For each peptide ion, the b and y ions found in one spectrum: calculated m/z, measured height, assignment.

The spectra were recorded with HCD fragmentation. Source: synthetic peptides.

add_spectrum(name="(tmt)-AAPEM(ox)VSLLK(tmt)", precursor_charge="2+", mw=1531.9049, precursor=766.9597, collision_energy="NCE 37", mzs=[301.207, 372.244, 376.276, 469.297, 489.360, 581.341, 598.340, 602.444, 689.476, 745.375, 788.544, 844.444, 931.476, 935.580, 1044.560, 1157.644, 1161.675, 1232.712], intensities=[93, 100, 59, 3, 35, 3, 27, 22, 44, 7, 19, 2, 3, 2, 3, 3, 5, 2], ion=["b(1)+", "b(2)+", "y(1)+", "b(3)+", "y(2)+", "y(8)++", "b(4)+", "y(3)+", "y(4)+", "b(5)+", "y(5)+", "b(6)+", "b(7)+", "y(6)+", "b(8)+", "b(9)+", "y(8)+", "y(9)+"])

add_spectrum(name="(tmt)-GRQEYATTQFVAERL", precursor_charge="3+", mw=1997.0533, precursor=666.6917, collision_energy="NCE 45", mzs=[132.102, 222.150, 286.179, 287.192, 288.203, 350.701, 417.246, 431.743, 432.232, 443.293, 467.751, 488.283, 518.275, 532.790, 568.309, 568.799, 587.351, 632.828, 700.394, 706.362, 714.362, 734.420, 755.896, 778.391, 862.478, 863.457, 963.526, 1064.573, 1135.611, 1136.590, 1264.648, 1298.674], intensities=[8, 34, 16, 13, 54, 100, 14, 6, 37, 34, 35, 47, 41, 4, 11, 39, 38, 95, 19, 22, 4, 42, 5, 4, 15, 15, 14, 15, 9, 11, 5, 4], ion=["y(1)+", "b(2)++", "b(3)++", "b(1)+", "y(2)+", "b(4)++", "y(3)+", "y(7)++", "b(5)++", "b(2)+", "b(6)++", "y(4)+", "b(7)++", "y(9)++", "y(10)++", "b(8)++", "y(5)+", "b(9)++", "b(4)+", "b(10)++", "y(12)++", "y(6)+", "b(11)++", "y(13)++", "y(7)+", "b(5)+", "y(8)+", "y(9)+", "y(10)+", "b(8)+", "b(9)+", "y(11)+"])

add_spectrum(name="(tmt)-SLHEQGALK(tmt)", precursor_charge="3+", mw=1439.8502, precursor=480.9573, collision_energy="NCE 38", mzs=[284.176, 348.698, 376.276, 412.727, 430.286, 441.238, 476.756, 489.360, 560.397, 567.345, 617.418, 696.388, 745.477, 874.520], intensities=[78, 42, 100, 16, 84, 29, 13, 50, 12, 33, 59, 14, 20, 8], ion=["b(3)++", "b(4)++", "y(1)+", "b(5)++", "b(2)+", "b(6)++", "b(7)++", "y(2)+", "y(3)+", "b(3)+", "y(4)+", "b(4)+", "y(5)+", "y(6)+"])

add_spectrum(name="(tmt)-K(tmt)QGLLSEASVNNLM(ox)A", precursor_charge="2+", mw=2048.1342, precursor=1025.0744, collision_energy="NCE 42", mzs=[237.090, 350.174, 587.428, 607.879, 643.398, 686.914, 715.487, 736.448, 772.508, 793.469, 850.491, 885.592, 998.676, 1085.708, 1214.751, 1285.788, 1372.820], intensities=[29, 6, 38, 100, 59, 43, 18, 4, 21, 12, 2, 27, 16, 9, 16, 7, 4], ion=["y(2)+", "y(3)+", "b(1)+", "b(7)++", "b(8)++", "b(9)++", "b(2)+", "b(10)++", "b(3)+", "b(11)++", "b(12)++", "b(4)+", "b(5)+", "b(6)+", "b(7)+", "b(8)+", "b(9)+"])

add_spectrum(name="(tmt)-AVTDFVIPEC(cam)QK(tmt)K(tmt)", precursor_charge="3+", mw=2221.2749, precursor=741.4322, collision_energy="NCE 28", mzs=[301.207, 367.270, 376.276, 400.276, 431.300, 501.323, 511.315, 616.350, 624.363, 680.905, 730.439, 733.534, 763.419, 803.973, 861.487, 862.487, 912.010, 924.010, 961.545, 975.571, 1021.623, 1150.665, 1247.718], intensities=[15, 3, 17, 13, 4, 4, 14, 35, 100, 16, 8, 3, 26, 27, 5, 40, 13, 3, 8, 23, 3, 2, 28], ion=["b(1)+", "y(2)++", "y(1)+", "b(2)+", "y(3)++", "b(3)+", "y(4)++", "b(4)+", "y(6)++", "y(7)++", "y(8)++", "y(2)+", "b(5)+", "y(9)++", "y(10)++", "b(6)+", "y(11)++", "b(12)++", "y(12)++", "b(7)+", "y(4)+", "y(5)+", "y(6)+"])

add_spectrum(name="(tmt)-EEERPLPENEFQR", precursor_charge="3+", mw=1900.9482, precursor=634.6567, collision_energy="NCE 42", mzs=[175.119, 303.178, 359.213, 387.203, 435.730, 450.246, 488.255, 492.272, 540.798, 579.289, 605.319, 617.298, 643.336, 662.341, 693.331, 707.857, 726.862, 772.379, 773.399, 800.396, 822.374, 864.426, 919.427, 983.536, 1032.511, 1129.564], intensities=[96, 13, 40, 34, 5, 44, 67, 31, 4, 11, 34, 45, 13, 53, 41, 20, 47, 8, 8, 9, 19, 13, 100, 2, 8, 55], ion=["y(1)+", "y(2)+", "b(1)+", "b(4)++", "b(5)++", "y(3)+", "b(2)+", "b(6)++", "b(7)++", "y(4)+", "b(8)++", "b(3)+", "y(10)++", "b(9)++", "y(5)+", "y(11)++", "b(10)++", "y(12)++", "b(4)+", "b(11)++", "y(6)+", "b(12)++", "y(7)+", "b(6)+", "y(8)+", "y(9)+"])

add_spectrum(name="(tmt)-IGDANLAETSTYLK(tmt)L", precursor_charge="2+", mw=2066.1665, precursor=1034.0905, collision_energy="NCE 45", mzs=[343.254, 400.276, 489.360, 515.303, 586.340, 602.444, 700.383, 765.507, 813.467, 866.555, 884.504, 953.587, 1013.547, 1114.594, 1201.626], intensities=[33, 17, 26, 100, 18, 8, 55, 4, 16, 2, 11, 1, 7, 2, 1], ion=["b(1)+", "b(2)+", "y(2)+", "b(3)+", "b(4)+", "y(3)+", "b(5)+", "y(4)+", "b(6)+", "y(5)+", "b(7)+", "y(6)+", "b(8)+", "b(9)+", "b(10)+"])

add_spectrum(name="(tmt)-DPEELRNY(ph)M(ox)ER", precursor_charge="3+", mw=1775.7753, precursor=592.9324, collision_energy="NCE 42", mzs=[175.119, 304.162, 345.197, 442.250, 451.197, 485.264, 542.285, 571.292, 663.800, 700.335, 716.800, 808.270, 813.419], intensities=[46, 10, 100, 12, 2, 13, 17, 33, 14, 39, 4, 2, 5], ion=["y(1)+", "y(2)+", "b(1)+", "b(2)+", "y(3)+", "b(6)++", "b(7)++", "b(3)+", "b(8)++", "b(4)+", "y(10)++", "y(5)+", "b(5)+"])

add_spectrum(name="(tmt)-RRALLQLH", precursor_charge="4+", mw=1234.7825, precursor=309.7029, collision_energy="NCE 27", mzs=[156.077, 181.462, 205.141, 242.836, 269.161, 271.690, 280.531, 307.208, 323.217, 360.912, 363.750, 386.271, 397.219, 420.292, 484.322, 510.303], intensities=[100, 8, 7, 10, 11, 2, 9, 3, 53, 3, 12, 1, 3, 36, 61, 2], ion=["y(1)+", "b(2)+++", "b(3)+++", "b(4)+++", "y(2)+", "b(2)++", "b(5)+++", "b(3)++", "b(6)+++", "b(7)+++", "b(4)++", "b(1)+", "y(3)+", "b(5)++", "b(6)++", "y(4)+"])

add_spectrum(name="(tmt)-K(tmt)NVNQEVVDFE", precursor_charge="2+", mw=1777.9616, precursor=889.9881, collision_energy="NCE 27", mzs=[148.060, 295.129, 410.156, 509.224, 521.824, 586.345, 587.428, 635.880, 685.414, 742.927, 800.539, 816.461, 914.582, 1042.641, 1171.684, 1270.752, 1369.820], intensities=[1, 7, 2, 2, 5, 35, 2, 61, 51, 100, 2, 19, 2, 1, 3, 3, 1], ion=["y(1)+", "y(2)+", "y(3)+", "y(4)+", "b(5)++", "b(6)++", "b(1)+", "b(7)++", "b(8)++", "b(9)++", "b(3)+", "b(10)++", "b(4)+", "b(5)+", "b(6)+", "b(7)+", "b(8)+"])

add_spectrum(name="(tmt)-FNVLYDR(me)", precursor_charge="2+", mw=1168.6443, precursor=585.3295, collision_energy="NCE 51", mzs=[189.135, 304.162, 377.239, 467.225, 491.282, 580.309, 590.350, 679.377, 703.434, 793.420], intensities=[100, 6, 36, 4, 86, 3, 18, 2, 2, 1], ion=["y(1)+", "y(2)+", "b(1)+", "y(3)+", "b(2)+", "y(4)+", "b(3)+", "y(5)+", "b(4)+", "y(6)+"])

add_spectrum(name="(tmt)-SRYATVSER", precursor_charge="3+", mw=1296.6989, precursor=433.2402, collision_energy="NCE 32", mzs=[175.119, 237.155, 304.162, 318.687, 391.194, 404.729, 454.264, 490.262, 491.259, 497.780, 562.301, 591.310, 662.347, 707.404, 808.451, 825.410], intensities=[100, 36, 8, 7, 64, 14, 23, 47, 13, 43, 56, 60, 37, 8, 6, 29], ion=["y(1)+", "b(2)++", "y(2)+", "b(3)++", "y(3)+", "b(5)++", "b(6)++", "y(4)+", "y(8)++", "b(7)++", "b(8)++", "y(5)+", "y(6)+", "b(4)+", "b(5)+", "y(7)+"])

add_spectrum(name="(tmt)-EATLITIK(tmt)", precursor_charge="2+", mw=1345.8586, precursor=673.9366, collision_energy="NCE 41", mzs=[359.213, 376.276, 430.250, 489.360, 531.298, 590.407, 644.382, 703.492, 757.466, 816.576, 858.513, 917.623, 971.597, 988.660], intensities=[79, 100, 40, 43, 82, 65, 99, 43, 61, 17, 36, 14, 8, 19], ion=["b(1)+", "y(1)+", "b(2)+", "y(2)+", "b(3)+", "y(3)+", "b(4)+", "y(4)+", "b(5)+", "y(5)+", "b(6)+", "y(6)+", "b(7)+", "y(7)+"])

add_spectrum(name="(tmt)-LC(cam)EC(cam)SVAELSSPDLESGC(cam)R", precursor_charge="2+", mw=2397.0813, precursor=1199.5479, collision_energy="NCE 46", mzs=[175.119, 335.150, 343.254, 392.171, 479.203, 503.285, 608.246, 632.328, 721.330, 792.358, 879.390, 933.409, 978.459, 1049.496, 1178.538], intensities=[64, 12, 98, 16, 100, 64, 13, 59, 90, 58, 70, 14, 31, 26, 16], ion=["y(1)+", "y(2)+", "b(1)+", "y(3)+", "y(4)+", "b(2)+", "y(5)+", "b(3)+", "y(6)+", "b(4)+", "b(5)+", "y(8)+", "b(6)+", "b(7)+", "b(8)+"])